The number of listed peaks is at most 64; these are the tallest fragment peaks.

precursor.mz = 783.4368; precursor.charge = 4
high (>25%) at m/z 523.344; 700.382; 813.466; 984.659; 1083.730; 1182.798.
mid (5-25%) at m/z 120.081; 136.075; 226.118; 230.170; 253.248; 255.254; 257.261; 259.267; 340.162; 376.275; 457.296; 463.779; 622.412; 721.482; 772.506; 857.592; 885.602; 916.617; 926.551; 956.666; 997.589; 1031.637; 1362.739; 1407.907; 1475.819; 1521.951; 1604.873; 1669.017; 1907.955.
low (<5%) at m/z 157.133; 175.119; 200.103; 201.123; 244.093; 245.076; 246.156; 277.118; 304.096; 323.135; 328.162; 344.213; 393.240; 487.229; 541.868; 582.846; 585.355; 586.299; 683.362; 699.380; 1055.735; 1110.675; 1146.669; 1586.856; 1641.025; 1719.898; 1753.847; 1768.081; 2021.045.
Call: [TMT6plex]-NLQDIIAILGMDELSEDDK[TMT6plex]LTVAR
Assignment confidence: 0.99
Alternatives: nothing close
Mods: a TMT 6/10/11-plex tag on the N-terminus and a TMT 6/10/11-plex tag on K19 | Chemical formula: C130[13C]8H234N32[15N]2O45S | Calculated mass: 3129.6997 Da | Error: +5.9 ppm | Backbone bonds with an ion: 18 of 23 | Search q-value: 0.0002 | Neutral mass: 3129.718 Da | Residues whose order the peaks leave open: G10-M11, S15-E16, K19-V22
Assignments:
y1 175.119
tag ion 230.170
y2 246.156
internal GMD 304.096
b1 344.213
b2 457.296
b3 585.355
b4-NH3 683.362
b4 700.382
b5 813.466
y6 916.617
b6 926.551
b7 997.589
y7 1031.637
b8 1110.675
y8 1146.669
y10 1362.739
y11 1475.819
y12-H2O 1586.856
y12 1604.873
y13 1719.898
y15 1907.955
y16 2021.045

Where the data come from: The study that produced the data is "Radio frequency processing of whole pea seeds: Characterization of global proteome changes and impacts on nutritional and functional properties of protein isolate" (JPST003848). Taxon: Lathyrus oleraceus subsp. oleraceus. Sample details: material: seed protein isolate. The peptides come from proteins digested with trypsin. Instrument | Q Exactive.